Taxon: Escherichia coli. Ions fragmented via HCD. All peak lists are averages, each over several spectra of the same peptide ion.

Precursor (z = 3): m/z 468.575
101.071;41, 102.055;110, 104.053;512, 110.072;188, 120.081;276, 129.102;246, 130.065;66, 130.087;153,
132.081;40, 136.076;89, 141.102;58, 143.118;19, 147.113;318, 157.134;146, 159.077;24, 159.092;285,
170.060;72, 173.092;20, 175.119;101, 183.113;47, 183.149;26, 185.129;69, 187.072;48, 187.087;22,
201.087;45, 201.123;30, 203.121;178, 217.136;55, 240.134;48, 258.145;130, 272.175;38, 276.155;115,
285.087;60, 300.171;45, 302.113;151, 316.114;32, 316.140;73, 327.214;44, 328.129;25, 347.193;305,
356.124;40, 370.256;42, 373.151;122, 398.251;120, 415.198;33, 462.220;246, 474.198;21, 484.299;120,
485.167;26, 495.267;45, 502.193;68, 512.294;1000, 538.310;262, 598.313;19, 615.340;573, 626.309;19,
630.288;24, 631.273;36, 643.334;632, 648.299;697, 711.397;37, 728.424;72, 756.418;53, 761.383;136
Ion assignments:
147.113,y(1)
276.155,y(2)
347.193,y(3)
462.220,y(4)
648.299,y(5)
761.383,y(6)
327.214,b(3)
398.251,b(4)
512.294,b(5)
643.334,b(6)
756.418,b(7)
129.102,y(1)-H2O
130.087,y(1)-NH3
258.145,y(2)-H2O
630.288,y(5)-H2O
631.273,y(5)-NH3
316.140,y(5)-NH3++
495.267,b(5)-NH3
626.309,b(6)-NH3
370.256,a(4)
484.299,a(5)
615.340,a(6)
728.424,a(7)
159.077,internal DA-CO
173.092,internal AE-CO
187.072,internal DA
201.087,internal AE
272.175,internal IW-CO
300.171,internal IW
302.113,internal WD
316.114,internal DAE
373.151,internal WDA
415.198,internal IWD
502.193,internal WDAE
102.055,imm(E)
104.053,imm(M)
159.092,imm(W)
Rank 1: RIGANMIWDAEK
Certainty: 99%
PTMs: none
Formula: C61H98N18O18S
Monoisotopic mass: 1402.7027 Da
Bond coverage: 9 of 11
Organism: Escherichia coli